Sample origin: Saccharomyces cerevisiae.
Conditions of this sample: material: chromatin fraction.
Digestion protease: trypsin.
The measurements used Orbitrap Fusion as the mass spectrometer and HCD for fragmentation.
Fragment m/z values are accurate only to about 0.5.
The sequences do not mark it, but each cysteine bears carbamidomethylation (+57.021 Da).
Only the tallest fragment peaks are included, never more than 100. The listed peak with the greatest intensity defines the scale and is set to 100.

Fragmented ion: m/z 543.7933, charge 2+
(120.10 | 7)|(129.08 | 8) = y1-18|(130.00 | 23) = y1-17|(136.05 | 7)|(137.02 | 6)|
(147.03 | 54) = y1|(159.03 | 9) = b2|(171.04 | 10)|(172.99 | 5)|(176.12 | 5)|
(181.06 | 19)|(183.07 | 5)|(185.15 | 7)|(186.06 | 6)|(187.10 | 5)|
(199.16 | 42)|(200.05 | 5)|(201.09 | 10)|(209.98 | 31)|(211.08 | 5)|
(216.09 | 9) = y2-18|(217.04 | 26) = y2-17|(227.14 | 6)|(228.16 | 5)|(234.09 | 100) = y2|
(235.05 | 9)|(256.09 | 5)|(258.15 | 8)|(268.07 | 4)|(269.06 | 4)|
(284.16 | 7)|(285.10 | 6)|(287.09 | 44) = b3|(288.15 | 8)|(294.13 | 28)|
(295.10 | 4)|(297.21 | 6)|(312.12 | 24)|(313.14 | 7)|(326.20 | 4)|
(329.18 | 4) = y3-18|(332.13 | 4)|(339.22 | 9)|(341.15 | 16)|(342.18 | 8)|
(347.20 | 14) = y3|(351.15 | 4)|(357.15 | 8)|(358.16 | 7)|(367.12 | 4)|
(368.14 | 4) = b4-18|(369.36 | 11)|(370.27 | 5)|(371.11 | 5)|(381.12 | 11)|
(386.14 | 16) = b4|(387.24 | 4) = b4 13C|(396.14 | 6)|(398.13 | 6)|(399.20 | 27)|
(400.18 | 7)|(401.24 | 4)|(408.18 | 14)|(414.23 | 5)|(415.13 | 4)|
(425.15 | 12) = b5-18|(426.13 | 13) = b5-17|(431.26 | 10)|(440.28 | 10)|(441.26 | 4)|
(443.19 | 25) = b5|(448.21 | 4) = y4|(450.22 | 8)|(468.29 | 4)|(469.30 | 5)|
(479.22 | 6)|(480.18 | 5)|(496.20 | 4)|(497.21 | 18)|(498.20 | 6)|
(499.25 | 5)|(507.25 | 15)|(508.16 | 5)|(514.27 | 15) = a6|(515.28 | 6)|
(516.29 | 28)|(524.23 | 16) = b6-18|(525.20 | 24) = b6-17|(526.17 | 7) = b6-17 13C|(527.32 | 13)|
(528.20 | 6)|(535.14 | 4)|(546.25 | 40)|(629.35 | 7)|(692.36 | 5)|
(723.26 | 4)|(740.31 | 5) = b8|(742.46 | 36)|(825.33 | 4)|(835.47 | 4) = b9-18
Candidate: TGQVGVPTISQ - firm, 99%
Elemental formula: C46H79N13O17
Calculated mass: 1085.5717 Da
Precursor error: +0.3 ppm
Explained intensity: 38%
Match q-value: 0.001